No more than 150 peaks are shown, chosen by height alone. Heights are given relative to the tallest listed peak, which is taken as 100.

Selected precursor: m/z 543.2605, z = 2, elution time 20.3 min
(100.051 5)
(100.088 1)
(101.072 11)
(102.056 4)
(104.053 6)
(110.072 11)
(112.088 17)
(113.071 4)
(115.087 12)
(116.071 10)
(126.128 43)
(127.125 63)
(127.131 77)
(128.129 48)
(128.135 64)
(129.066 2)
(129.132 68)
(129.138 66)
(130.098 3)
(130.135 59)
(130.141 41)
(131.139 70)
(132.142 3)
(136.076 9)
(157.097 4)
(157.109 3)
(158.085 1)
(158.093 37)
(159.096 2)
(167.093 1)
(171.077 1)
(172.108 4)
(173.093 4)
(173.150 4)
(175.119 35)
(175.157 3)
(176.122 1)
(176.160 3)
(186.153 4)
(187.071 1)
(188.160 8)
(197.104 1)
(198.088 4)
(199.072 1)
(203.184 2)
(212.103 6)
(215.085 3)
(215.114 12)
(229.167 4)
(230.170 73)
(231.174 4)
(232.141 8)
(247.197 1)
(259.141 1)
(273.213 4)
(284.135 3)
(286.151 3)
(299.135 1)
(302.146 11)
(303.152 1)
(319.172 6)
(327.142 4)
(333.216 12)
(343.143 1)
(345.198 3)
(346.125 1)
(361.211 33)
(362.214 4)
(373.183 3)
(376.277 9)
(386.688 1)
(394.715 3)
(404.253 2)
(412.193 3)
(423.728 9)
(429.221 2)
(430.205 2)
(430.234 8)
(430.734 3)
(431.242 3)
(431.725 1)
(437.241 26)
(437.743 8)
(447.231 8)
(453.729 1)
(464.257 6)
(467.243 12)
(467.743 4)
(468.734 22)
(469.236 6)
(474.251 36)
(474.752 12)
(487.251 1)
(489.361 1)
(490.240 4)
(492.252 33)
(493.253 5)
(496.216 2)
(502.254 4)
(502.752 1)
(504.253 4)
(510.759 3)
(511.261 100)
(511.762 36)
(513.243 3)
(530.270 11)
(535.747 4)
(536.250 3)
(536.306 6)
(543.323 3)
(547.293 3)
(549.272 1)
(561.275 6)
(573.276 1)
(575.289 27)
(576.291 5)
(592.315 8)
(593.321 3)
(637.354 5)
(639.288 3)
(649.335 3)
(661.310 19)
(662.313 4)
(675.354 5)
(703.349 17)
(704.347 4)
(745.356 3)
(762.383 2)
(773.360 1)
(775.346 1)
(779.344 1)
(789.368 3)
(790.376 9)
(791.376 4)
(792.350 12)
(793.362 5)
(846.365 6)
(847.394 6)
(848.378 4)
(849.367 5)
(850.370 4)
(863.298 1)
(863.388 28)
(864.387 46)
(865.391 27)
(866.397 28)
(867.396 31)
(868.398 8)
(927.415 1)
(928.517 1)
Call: [TMT6plex]-MMM[Oxidation]QSGR
Confidence: secure
Not ruled out: none close
Calculated monoisotopic mass: 1084.5030 Da | Precursor error: +3.1 ppm | Share of listed intensity explained: 66% | Cleavages seen: 6 of 6 | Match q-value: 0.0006 | Precursor neutral mass: 1084.506 Da | Order taken from the database: none
Fragment assignments:
101.072 → imm. Q
104.053 → imm. M
112.088 → imm. R-NH3
126.128 → tag reporter
127.125 → tag reporter
127.131 → tag reporter
128.129 → tag reporter
128.135 → tag reporter
129.132 → tag reporter
129.138 → tag reporter
130.135 → tag reporter
130.141 → tag reporter
131.139 → tag reporter
132.142 → tag reporter iso1
157.109 → y1-H2O
158.093 → y1-NH3
159.096 → y1-NH3 iso1
175.119 → y1
176.122 → y1 iso1
215.114 → y2-NH3
230.170 → tag ion
231.174 → tag ion iso1
232.141 → y2
302.146 → y3-NH3
303.152 → y3-NH3 iso1
319.172 → y3
333.216 → a1
361.211 → b1
362.214 → b1 iso1
429.221 → y4-H2O
430.205 → y4-NH3
447.231 → y4
464.257 → a2
492.252 → b2
493.253 → b2 iso1
511.261 → precursor-CH4SO++
511.762 → precursor-CH4SO++ iso1
530.270 → y5-CH4SO
575.289 → b3-CH4SO
576.291 → b3-CH4SO iso1
639.288 → b3
661.310 → y6-CH4SO
662.313 → y6-CH4SO iso1
703.349 → b4-CH4SO
704.347 → b4-CH4SO iso1
790.376 → b5-CH4SO
791.376 → b5-CH4SO iso1

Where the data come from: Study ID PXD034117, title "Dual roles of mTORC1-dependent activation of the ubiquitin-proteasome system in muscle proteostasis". The sample comes from Mus musculus. The sample: material: skeletal muscle. Proteolysis: trypsin. Instrument used: Q Exactive HF.